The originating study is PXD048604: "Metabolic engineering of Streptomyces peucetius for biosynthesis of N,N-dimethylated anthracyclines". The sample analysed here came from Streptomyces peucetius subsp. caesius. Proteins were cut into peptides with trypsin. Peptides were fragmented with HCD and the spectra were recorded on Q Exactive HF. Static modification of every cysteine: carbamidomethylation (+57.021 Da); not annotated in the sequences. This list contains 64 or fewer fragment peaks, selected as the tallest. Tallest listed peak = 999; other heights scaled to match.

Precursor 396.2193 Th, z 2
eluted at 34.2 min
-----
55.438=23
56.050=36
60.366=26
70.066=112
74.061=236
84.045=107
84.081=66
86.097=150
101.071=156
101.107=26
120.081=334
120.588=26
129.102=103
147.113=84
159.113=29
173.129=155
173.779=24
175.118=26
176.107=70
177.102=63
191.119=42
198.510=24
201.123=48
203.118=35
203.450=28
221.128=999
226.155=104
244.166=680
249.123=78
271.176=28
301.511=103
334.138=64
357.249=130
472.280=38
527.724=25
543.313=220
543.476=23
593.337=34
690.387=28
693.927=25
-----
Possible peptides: {"TFADLPK": "confident"}
Formula: C37H58N8O11
Calculated monoisotopic mass: 790.4225 Da
Share of listed intensity explained: 75%
Cleavages seen: 6 of 6
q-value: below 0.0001
Protein match: Adenylosuccinate synthetase (purA, A0ABY6IC84)
Location: 385-391
Organism: Streptomyces peucetius
Matched peaks:
- imm P, 70.066
- a1, 74.061
- imm K-NH3, 84.081
- imm L/I, 86.097
- imm K, 101.107
- imm F, 120.081
- y1-H2O, 129.102
- y1, 147.113
- a2, 221.128
- y2-H2O, 226.155
- y2, 244.166
- b2, 249.123
- int FAD, 334.138
- y3, 357.249
- y4, 472.280
- y5, 543.313
- y6, 690.387